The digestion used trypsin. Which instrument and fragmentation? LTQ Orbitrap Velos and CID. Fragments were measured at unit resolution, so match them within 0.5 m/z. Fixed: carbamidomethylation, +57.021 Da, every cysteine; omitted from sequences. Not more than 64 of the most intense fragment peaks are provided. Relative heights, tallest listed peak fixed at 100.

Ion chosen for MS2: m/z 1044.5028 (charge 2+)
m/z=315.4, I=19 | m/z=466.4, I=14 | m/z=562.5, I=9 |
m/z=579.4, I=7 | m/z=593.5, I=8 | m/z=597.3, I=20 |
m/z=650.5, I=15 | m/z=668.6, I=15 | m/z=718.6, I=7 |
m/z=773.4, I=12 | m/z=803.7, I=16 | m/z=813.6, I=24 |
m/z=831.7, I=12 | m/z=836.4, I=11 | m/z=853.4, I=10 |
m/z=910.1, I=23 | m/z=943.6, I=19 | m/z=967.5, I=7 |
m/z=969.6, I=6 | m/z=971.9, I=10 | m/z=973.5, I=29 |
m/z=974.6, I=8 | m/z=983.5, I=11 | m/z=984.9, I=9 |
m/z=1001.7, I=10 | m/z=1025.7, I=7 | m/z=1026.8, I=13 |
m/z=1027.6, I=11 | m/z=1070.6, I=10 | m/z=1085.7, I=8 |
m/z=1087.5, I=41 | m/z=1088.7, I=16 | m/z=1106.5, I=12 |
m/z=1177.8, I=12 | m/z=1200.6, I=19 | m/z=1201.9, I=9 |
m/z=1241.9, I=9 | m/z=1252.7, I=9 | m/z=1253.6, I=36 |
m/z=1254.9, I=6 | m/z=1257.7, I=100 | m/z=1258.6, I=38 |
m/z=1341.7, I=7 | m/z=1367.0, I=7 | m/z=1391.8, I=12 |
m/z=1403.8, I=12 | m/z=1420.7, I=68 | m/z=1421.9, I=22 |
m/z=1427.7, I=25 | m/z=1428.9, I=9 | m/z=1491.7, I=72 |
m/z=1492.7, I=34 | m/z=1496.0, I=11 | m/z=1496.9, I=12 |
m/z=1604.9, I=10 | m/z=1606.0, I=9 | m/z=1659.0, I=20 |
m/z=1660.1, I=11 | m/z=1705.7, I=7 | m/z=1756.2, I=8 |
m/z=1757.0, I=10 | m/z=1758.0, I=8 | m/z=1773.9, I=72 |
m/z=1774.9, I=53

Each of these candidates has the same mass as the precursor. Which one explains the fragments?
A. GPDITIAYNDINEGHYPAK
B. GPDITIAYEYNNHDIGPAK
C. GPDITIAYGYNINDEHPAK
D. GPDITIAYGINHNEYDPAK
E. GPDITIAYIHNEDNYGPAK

Which one? D, GPDITIAYGINHNEYDPAK.

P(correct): 0.99
Assigned peaks: 315.4 is y(3)+, 466.4 is b(5)-H2O+, 579.4 is b(6)-H2O+, 593.5 is y(5)+, 597.3 is b(6)+, 650.5 is b(7)-H2O+, 668.6 is b(7)+, 813.6 is b(8)-H2O+, 831.7 is b(8)+, 836.4 is y(7)+, 910.1 is y(16)++, 967.5 is y(17)++, 973.5 is y(8)+, 974.6 is y(8)+ M+1, 983.5 is b(10)-H2O+, 1001.7 is b(10)+, 1087.5 is y(9)+, 1200.6 is y(10)+, 1252.7 is b(12)+, 1257.7 is y(11)+, 1258.6 is y(11)+ M+1, 1420.7 is y(12)+, 1421.9 is y(12)+ M+1, 1491.7 is y(13)+, 1492.7 is y(13)+ M+1, 1604.9 is y(14)+, 1606.0 is y(14)+ M+1, 1773.9 is b(16)+, 1774.9 is b(16)+ M+1